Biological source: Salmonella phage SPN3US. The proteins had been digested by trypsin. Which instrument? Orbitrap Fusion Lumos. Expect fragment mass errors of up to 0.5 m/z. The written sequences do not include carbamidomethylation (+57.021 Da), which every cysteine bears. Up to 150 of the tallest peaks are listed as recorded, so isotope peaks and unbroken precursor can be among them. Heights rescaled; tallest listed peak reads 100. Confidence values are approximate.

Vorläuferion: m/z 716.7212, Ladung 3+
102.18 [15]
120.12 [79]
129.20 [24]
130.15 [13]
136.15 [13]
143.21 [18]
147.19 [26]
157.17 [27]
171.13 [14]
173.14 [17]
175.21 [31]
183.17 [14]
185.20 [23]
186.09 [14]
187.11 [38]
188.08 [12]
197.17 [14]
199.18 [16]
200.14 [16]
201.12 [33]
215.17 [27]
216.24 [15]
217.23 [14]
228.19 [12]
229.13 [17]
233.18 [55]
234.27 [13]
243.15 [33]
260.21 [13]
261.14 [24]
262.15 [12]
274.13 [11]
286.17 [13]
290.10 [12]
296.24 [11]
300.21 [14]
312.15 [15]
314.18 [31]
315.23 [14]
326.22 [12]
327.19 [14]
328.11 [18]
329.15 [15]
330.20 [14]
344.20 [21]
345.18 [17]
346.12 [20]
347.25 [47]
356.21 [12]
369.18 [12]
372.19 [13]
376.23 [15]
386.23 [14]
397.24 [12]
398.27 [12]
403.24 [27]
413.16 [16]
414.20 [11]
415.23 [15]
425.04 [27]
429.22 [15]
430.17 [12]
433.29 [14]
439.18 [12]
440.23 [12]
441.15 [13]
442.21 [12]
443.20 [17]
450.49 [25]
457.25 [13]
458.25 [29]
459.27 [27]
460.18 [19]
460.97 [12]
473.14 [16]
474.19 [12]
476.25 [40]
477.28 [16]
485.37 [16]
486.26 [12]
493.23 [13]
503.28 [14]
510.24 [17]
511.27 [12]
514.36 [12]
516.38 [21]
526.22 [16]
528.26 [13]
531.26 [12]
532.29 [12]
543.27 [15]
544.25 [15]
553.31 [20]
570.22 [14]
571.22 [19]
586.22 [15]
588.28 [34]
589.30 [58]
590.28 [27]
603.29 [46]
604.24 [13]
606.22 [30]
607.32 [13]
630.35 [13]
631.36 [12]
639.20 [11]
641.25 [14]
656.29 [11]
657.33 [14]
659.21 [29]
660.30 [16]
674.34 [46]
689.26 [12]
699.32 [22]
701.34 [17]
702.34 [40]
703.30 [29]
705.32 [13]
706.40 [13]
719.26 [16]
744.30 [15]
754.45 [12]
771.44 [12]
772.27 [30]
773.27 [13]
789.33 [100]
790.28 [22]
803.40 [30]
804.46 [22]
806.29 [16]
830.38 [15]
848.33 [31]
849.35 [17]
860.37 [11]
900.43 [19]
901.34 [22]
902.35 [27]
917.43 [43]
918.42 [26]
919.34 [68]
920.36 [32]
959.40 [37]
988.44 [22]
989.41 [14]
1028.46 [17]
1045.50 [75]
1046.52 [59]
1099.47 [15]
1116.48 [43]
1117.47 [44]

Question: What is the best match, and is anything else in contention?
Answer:
* LFDTELEAIAGANTLLESIK (high)

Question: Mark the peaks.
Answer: y2 = 260.21, y3 = 347.25, y4 = 476.25, y5 = 589.30, y6 = 702.34, y7 = 803.40, y8 = 917.43, y9 = 988.44, y10 = 1045.50, y11 = 1116.48, y15²⁺ = 772.27, b2 = 261.14, b5 = 606.22, b6 = 719.26, b7 = 848.33, b8 = 919.34, y5-H2O = 571.22, y8-NH3 = 900.43, a2 = 233.18, b8-H2O or b17²⁺ = 901.34, imm F = 120.12, y4+i = 477.28, y5+i = 590.28, b5+i = 607.32, b7+i = 849.35, y8+i = 918.42, b8+i = 920.36, y9+i = 989.41, y10+i = 1046.52